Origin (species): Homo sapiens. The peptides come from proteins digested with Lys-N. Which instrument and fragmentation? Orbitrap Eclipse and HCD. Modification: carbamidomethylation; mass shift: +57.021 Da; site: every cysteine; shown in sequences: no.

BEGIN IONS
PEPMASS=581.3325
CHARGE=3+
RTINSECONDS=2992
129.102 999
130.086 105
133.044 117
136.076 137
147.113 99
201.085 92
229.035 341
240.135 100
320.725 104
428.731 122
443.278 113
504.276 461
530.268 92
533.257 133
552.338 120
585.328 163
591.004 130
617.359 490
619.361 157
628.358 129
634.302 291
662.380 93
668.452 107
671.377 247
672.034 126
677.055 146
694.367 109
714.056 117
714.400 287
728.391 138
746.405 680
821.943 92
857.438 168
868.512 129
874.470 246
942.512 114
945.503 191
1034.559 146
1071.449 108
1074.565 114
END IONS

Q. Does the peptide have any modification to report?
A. No modifications to list.

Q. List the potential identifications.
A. KKQIAVEAQEILRTD [99%]

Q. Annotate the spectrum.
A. 129.102 b2++; 201.085 internal EA; 428.731 y7-H2O++; 504.276 y4; 617.359 y5; 668.452 b6; 728.391 y6-H2O; 746.405 y6; 857.438 y7-NH3; 868.512 b8; 874.470 y7; 945.503 y8

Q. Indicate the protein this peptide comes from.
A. Flotillin-2 (FLOT2, Q14254), residues 265 to 279.

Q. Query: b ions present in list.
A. b2, b6 and b8.